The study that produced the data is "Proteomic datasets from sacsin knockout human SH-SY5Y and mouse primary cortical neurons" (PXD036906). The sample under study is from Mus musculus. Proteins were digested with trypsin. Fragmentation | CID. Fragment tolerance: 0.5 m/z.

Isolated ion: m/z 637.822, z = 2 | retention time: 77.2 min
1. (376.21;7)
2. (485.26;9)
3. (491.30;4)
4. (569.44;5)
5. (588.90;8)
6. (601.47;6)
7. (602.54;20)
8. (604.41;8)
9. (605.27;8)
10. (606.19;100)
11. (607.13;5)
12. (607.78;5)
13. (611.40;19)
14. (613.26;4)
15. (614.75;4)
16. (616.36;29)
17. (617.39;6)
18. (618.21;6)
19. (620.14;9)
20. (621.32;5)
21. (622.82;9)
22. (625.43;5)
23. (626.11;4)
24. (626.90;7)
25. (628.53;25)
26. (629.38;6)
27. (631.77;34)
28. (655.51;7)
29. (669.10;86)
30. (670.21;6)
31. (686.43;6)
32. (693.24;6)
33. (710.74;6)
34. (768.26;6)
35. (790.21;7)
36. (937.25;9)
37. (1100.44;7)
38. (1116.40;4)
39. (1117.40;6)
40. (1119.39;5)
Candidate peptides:
#1 (tmt)-GGFDSPFYR (prob. 99%)
Modified residues: a TMT 6/10/11-plex tag on the N-terminus
Molecular formula: C57[13C]4H84N13[15N]O16
Backbone bonds with an ion: 6 of 8
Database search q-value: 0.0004
Protein: Hamartin (Tsc1, Q9EP53)
Location: 498-506
Matched peaks:
485.26	y3
491.30	b3
606.19	b4
607.13	b4 isotope
628.53	precursor-H2O++
669.10	y5
670.21	y5 isotope
693.24	b5
790.21	b6
937.25	b7
1100.44	b8